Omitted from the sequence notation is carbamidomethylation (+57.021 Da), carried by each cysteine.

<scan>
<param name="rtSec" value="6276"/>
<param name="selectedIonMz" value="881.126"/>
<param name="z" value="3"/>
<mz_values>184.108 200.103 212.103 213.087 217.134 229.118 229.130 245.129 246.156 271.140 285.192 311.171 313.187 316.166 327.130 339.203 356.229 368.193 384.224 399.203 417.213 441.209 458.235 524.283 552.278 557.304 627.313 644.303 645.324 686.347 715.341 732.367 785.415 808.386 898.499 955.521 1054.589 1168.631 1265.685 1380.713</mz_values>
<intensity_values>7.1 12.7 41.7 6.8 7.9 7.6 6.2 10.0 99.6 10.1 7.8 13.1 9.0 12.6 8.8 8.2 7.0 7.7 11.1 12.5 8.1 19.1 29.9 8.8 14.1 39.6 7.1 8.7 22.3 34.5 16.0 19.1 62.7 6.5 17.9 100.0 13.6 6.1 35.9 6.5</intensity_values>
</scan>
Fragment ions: y2 +AR at 246.156 | y4 +PD at 458.235 | y5 +V at 557.304 | y6 +E at 686.347 | y7 +V at 785.415 | y8 +I at 898.499 | y9 +G at 955.521 | y10 +V at 1054.589 | y11 +N at 1168.631 | y12 +P at 1265.685 | y13 +D at 1380.713 | b3 +AGA at 200.103 | b4 +L at 313.187 | b5 +A at 384.224 | b8 +ANY at 732.367 | y2-NH3 at 229.130 | y4-NH3 at 441.209 | b7-NH3 at 552.278 | b8-NH3 at 715.341 | a4 at 285.192 | a5 at 356.229 | int PN-CO at 184.108 | int PN at 212.103 | int DP at 213.087 | int PF-CO at 217.134 | int ID at 229.118 | int PF at 245.129 | int NVG at 271.140 | int PNV at 311.171 | int PFA at 316.166 | int DPN at 327.130 | int PNVG at 368.193 | int PFAT at 417.213 | int PFATID at 645.324
Rank 1: AGALAANYPFATIDPNVGIVEVPDAR
How sure: 99%
Modified residues: none
Molecular formula: C119H185N31O37
Monoisotopic mass: 2640.3548 Da
Matched intensity: 93%
Bond coverage: 15 of 25
Precursor neutral mass: 2640.356 Da

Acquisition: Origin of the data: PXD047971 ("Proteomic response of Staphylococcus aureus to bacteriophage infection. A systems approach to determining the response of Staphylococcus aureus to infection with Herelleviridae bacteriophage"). In terms of species, the sample is from Staphylococcus aureus. Sample details: strain: SA191REV (sequence type 239); material: cells; medium: LB. Peptides were generated by digestion with trypsin. Data were collected on Q Exactive HF.